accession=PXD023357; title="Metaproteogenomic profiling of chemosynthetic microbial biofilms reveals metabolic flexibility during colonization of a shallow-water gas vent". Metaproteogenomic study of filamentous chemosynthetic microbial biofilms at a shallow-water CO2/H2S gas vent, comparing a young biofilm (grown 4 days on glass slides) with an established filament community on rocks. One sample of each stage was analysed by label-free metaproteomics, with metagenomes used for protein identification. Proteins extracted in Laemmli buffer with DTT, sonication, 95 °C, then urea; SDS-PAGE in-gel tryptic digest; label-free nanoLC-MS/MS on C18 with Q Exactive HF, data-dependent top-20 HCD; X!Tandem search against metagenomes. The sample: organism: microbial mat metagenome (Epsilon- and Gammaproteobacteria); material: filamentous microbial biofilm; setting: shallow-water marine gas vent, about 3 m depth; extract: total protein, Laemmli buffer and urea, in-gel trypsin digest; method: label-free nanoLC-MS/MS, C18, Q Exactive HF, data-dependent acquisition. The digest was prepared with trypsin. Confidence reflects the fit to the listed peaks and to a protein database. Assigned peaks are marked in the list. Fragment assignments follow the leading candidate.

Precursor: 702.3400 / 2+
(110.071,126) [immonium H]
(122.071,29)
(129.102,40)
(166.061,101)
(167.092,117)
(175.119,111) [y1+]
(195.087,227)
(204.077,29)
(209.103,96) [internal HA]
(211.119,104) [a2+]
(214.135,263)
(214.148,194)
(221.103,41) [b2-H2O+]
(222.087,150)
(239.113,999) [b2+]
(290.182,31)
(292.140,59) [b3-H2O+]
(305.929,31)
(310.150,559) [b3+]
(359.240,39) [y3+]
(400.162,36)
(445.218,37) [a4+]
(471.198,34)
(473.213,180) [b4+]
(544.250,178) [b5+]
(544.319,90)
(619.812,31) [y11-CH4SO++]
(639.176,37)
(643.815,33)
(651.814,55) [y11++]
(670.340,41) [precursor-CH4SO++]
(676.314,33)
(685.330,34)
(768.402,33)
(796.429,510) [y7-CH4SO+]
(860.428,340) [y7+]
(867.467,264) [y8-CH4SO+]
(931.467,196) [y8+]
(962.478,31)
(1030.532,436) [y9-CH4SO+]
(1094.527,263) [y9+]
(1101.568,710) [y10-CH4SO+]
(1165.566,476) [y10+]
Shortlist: {"THAYAPM(+15.99)QEIAR": "99%"}
Mods: oxidation on M7
Elemental formula: C60H94N18O19S
Intensity explained: 79%
Precursor neutral mass: 1402.665 Da